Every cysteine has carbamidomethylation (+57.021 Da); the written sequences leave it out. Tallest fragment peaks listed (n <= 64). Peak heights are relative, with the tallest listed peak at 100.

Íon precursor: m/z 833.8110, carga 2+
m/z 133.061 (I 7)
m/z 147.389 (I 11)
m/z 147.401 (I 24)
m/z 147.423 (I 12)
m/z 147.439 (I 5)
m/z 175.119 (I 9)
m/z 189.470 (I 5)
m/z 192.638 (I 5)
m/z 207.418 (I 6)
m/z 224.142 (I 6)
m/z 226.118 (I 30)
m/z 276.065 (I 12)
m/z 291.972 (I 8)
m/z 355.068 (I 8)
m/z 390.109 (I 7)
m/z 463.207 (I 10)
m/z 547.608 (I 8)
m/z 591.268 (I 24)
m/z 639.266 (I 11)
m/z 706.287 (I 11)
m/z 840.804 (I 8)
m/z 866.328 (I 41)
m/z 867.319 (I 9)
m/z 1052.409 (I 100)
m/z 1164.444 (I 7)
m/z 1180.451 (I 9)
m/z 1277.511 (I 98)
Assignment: DCNPQWCDQQCR, 0.99
Modifications: only the fixed ones | Formula: C64H95N23O24S3 | Precursor error: -0.5 ppm | Share of listed intensity explained: 74% | Backbone bonds with an ion: 9 of 11 | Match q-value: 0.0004 | Precursor neutral mass: 1665.607 Da | Cleavage: one end was not made by the enzyme
Identified fragments: 175.119: y1; 463.207: y3; 591.268: y4; 706.287: y5; 866.328: y6; 1052.409: y7; 1180.451: y8; 1277.511: y9; 639.266: y9²⁺; 276.065: b2; 390.109: b3; 226.118: int. PQ

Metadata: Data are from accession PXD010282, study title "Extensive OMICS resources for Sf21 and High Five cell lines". Organisms in this study: Spodoptera frugiperda and Trichoplusia ni. Sample details: strain: High Five; material: cells; extract: tryptic peptides, high pH reversed-phase prefractionated; method: MaxQuant Andromeda peak list, HCD FTMS. The protease used was trypsin. Fragments with a clear isotope pattern were recalculated as singly charged ions.